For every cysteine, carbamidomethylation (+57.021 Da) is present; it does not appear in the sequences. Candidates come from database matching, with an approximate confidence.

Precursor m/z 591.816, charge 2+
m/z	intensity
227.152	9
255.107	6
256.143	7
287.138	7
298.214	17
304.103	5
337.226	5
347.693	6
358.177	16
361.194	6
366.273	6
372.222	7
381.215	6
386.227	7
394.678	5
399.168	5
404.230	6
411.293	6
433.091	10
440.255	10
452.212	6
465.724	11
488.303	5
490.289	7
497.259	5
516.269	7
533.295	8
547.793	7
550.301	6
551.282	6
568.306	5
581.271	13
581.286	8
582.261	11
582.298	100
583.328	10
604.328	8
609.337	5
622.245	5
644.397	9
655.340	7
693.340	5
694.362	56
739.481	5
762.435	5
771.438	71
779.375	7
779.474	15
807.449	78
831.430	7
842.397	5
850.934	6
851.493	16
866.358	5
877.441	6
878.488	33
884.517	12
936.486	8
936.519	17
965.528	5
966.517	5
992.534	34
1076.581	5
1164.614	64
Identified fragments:
  361.194 b3
  581.286 b5
  694.362 b6
  347.693 b6++
  807.449 b7
  404.230 b7++
  878.488 b8
  992.534 b10
  287.138 y4-H2O
  358.177 y5-H2O
  298.214 int LLA
ID: RGFGYLLAGGTA, high
Molecular formula: C54H83N15O15 | Backbone bonds with an ion: 6 of 11 | Source protein: Two-component response regulator (CCNA_01362, A0A0H3C740) | Position in protein: 211-222 | Protein's organism: Caulobacter vibrioides | Observed mass: 1181.617 Da | Order not fixed by the main ion series: R1-F3, G4-Y5, T11-A12

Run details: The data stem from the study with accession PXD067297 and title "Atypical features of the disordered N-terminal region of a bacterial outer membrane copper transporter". The sample is from Caulobacter vibrioides NA1000. Sample details: strain: NA1000; medium: PYE. The protease used was trypsin. The measurements were made on timsTOF Pro.